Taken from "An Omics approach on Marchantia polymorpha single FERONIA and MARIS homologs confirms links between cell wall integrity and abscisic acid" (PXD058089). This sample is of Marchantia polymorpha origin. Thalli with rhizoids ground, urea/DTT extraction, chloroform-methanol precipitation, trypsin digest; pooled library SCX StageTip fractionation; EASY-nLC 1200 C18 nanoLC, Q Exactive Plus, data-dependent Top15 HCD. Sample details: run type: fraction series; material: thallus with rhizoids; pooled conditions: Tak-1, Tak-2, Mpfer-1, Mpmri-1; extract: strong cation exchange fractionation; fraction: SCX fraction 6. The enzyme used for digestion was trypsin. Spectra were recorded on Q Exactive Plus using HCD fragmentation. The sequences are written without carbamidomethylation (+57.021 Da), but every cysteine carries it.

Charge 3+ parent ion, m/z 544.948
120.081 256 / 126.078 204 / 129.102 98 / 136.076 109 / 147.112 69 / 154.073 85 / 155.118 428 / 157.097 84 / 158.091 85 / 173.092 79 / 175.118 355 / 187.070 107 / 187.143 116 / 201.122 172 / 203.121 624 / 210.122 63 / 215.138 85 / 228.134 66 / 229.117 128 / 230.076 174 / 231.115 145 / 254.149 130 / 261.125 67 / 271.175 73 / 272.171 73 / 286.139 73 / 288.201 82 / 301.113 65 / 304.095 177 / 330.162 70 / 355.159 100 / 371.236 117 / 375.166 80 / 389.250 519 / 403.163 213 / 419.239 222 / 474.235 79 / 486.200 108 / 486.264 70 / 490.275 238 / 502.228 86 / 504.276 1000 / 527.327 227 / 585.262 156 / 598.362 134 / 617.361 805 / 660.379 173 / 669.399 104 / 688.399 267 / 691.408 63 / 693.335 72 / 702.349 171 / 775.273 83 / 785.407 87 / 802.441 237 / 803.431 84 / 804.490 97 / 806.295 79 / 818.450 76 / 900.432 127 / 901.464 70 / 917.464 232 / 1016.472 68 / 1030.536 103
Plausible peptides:
#1 VMGDVTLDNALDTLR | 0.99
PTMs: none; Matched intensity: 62%; Bond coverage: 12 of 14; Species: Marchantia polymorpha; Stretches of unproven order: V1-M2, G3-D4
Assigned peaks: 158.09 y1-NH3; 175.12 y1; 187.14 int TL-CO; 201.12 int VT; 203.12 a2; 215.14 int TL; 229.12 int LD; 230.08 int DN; 231.12 b2; 271.18 y2-NH3; 288.20 y2; 301.11 int DNA; 304.10 int MGD; 330.16 int TLD; 371.24 y3-H2O; 375.17 a4; 389.25 y3; 403.16 b4; 474.24 a5; 486.26 y4-H2O; 502.23 b5; 504.28 y4; 585.26 b6-H2O; 617.36 y5; 688.40 y6; 693.34 y13-NH3^2; 785.41 y7-NH3; 802.44 y7; 900.43 y8-NH3; 917.46 y8; 1016.47 b10; 1030.54 y9
Probable co-eluting peptide: ATVIM[Oxidation]LATGTGIAPFR, charge 3, m/z 545.64; its peaks: 173.09 b2; 419.24 y3; 490.28 y4; 660.38 y6; 818.45 y8